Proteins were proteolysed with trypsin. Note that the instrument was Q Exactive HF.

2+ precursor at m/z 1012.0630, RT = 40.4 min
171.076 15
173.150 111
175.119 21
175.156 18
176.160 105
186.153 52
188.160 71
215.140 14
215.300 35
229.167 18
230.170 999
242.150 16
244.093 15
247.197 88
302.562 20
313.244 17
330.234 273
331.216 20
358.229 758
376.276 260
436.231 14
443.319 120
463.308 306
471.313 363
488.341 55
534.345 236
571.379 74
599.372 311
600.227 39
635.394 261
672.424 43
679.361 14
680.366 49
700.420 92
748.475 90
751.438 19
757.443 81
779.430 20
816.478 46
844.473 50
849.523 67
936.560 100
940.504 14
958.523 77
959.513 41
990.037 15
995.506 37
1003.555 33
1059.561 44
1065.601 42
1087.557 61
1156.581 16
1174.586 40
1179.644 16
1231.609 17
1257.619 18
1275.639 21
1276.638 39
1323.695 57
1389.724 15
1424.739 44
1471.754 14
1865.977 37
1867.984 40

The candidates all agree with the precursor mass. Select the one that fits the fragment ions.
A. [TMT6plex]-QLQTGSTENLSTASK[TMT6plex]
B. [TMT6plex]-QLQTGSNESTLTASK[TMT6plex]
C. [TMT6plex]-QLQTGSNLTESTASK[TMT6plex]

Selected: B, [TMT6plex]-QLQTGSNESTLTASK[TMT6plex].

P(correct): 0.99
Annotation: 215.140 int(TL) | 230.170 cleaved tag | 242.150 int(LQ) | 244.093 int(NE) | 330.234 a1 | 358.229 b1 | 376.276 y1 | 443.319 a2 | 463.308 y2 | 471.313 b2 | 534.345 y3 | 571.379 a3 | 599.372 b3 | 635.394 y4 | 672.424 a4 | 700.420 b4 | 748.475 y5 | 757.443 b5 | 816.478 a6 | 844.473 b6 | 849.523 y6 | 936.560 y7 | 940.504 b7-H2O | 958.523 b7 | 1059.561 a8 | 1065.601 y8 | 1087.557 b8 | 1156.581 b9-H2O | 1174.586 b9 | 1179.644 y9 | 1257.619 b10-H2O | 1275.639 b10 | 1323.695 y11 | 1424.739 y12 | 1471.754 b12-H2O